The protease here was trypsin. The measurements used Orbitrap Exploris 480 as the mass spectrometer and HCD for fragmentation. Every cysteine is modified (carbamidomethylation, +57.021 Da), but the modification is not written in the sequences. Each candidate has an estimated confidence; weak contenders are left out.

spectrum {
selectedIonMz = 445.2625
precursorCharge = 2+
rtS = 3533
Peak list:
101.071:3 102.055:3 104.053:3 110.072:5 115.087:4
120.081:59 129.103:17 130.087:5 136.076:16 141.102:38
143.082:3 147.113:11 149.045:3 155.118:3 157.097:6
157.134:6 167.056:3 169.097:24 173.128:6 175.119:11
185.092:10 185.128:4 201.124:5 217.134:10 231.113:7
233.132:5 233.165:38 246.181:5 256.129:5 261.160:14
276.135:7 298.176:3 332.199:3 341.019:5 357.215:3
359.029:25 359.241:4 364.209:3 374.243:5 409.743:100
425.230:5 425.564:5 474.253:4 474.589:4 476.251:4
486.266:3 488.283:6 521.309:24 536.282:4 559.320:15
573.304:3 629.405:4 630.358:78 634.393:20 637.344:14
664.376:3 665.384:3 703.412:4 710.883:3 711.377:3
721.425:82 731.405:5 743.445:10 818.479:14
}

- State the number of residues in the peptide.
  It has 8 residues.

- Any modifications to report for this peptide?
  No, there is none to report.

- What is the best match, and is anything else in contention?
  APSLFQVK
Confidence in the match: 99%

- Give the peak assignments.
  y1 at 147.113; y2 at 246.181; y3 at 374.243; y4 at 521.309; y4^2+ at 261.160; y5 at 634.393; y6 at 721.425; y7 at 818.479; y7^2+ at 409.743; b2 at 169.097; b3 at 256.129; y1-H2O at 129.103; y1-NH3 at 130.087; y3-NH3 at 357.215; y6-H2O at 703.412; a2 at 141.102; int PS-CO at 157.097; int SL-CO at 173.128; int PS at 185.092; int SL at 201.124; int FQ at 276.135; int PSL at 298.176; int SLFQ at 476.251; int PSLFQ at 573.304; imm. Q at 101.071; imm. F at 120.081

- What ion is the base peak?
  Ion y7^2+ is the peak at m/z 409.743: the last 7 residues (PSLFQVK), charge 2+.

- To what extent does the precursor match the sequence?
  The m/z calculates to 445.2607, so the error is +4.0 ppm.

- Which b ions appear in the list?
  b2 and b3.

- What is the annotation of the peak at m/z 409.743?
  m/z 409.743 is y7^2+: the last 7 residues (PSLFQVK), charge 2+.